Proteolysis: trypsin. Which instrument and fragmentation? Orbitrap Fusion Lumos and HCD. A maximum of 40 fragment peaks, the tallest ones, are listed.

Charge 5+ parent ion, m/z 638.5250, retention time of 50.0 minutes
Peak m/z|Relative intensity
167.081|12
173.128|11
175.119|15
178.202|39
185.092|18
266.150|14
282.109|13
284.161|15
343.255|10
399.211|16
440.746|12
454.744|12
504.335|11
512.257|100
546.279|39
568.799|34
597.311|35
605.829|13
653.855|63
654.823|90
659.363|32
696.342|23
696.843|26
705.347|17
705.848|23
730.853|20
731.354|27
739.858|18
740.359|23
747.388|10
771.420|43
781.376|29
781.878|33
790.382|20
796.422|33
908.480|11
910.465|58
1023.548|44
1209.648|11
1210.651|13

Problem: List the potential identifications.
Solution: (+229.16)-IAQNDHDLGDTSTVADPSVINHLFSHR, probability 99%

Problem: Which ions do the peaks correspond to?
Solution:
int. PS-18	167.081
y1	175.119
int. PS	185.092
int. PSV-18	266.150
int. PSV	284.161
b1	343.255
y3	399.211
b6^2	454.744
b7^2	512.257
y4	546.279
b8^2	568.799
b9^2	597.311
y11^2	653.855
b10^2	654.823
y5	659.363
b11-18^2	696.342
b11-18^2 iso1	696.843
b11^2	705.347
b11^2 iso1	705.848
b12-18^2	739.858
b12-18^2 iso1	740.359
b5	771.420
b13-18^2	790.382
y6	796.422
b6	908.480
y7	910.465
y8	1023.548
y10	1209.648
y10 iso1	1210.651

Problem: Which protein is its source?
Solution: Acetyl-coenzyme A synthetase, cytoplasmic (Acss2, Q9QXG4), residues 670 to 696.

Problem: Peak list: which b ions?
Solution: b1, b5, b6, b7, b8, b9, b10 and b11.

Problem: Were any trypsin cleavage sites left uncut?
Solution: No.

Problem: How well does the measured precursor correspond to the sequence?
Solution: The theoretical value, m/z 638.5243, yields a relative error of +1.2 ppm.